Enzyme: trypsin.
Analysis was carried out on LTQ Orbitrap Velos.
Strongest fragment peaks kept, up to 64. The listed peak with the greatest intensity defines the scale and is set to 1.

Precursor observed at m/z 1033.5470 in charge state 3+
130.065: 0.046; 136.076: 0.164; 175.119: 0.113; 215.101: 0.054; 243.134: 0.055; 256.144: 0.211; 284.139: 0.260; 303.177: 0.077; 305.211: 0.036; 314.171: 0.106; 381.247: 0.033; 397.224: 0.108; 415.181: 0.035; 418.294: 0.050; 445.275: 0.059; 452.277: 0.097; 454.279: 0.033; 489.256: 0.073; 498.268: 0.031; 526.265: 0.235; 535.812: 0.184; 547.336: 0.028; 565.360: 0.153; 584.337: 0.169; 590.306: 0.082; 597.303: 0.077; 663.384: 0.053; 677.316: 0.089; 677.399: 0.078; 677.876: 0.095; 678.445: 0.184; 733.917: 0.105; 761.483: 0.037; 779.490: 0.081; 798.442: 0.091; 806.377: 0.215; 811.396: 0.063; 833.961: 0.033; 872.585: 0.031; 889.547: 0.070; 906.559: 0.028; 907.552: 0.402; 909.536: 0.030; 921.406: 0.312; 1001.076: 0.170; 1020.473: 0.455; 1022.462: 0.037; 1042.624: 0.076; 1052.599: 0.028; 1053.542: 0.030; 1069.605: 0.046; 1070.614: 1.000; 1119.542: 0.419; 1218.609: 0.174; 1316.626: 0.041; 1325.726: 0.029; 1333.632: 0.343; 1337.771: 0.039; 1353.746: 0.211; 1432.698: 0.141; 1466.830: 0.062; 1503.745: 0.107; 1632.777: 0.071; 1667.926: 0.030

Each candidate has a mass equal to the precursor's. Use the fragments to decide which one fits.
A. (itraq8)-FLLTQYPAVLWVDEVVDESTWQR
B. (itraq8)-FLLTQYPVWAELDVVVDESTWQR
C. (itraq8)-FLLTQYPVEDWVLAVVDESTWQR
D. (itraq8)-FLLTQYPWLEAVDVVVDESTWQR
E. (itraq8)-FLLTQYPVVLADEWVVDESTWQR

The answer is D, (itraq8)-FLLTQYPWLEAVDVVVDESTWQR.

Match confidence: confident, 99%
Ion assignments: y1 175.12, y2 303.18, y3 489.26, y4 590.31, y6 806.38, y7 921.41, y8 1020.47, y9 1119.54, y10 1218.61, y11 1333.63, y12 1432.70, y13 1503.75, y14 1632.78, b1 452.28, b2 565.36, b3 678.45, b4 779.49, b5 907.55, b6 1070.61, b8 1353.75, b9 1466.83, y11-17 1316.63, b4-18 761.48, b5-18 889.55, b6-18 1052.60, a6 1042.62, int. VD 215.10, int. LE 243.13, int. PW-28 256.14, int. PW 284.14, int. LEA 314.17, int. PWL 397.22, int. EAVD 415.18, int. PWLE 526.27, int. PWLEA 597.30, immonium Y 136.08, cleaved tag 305.21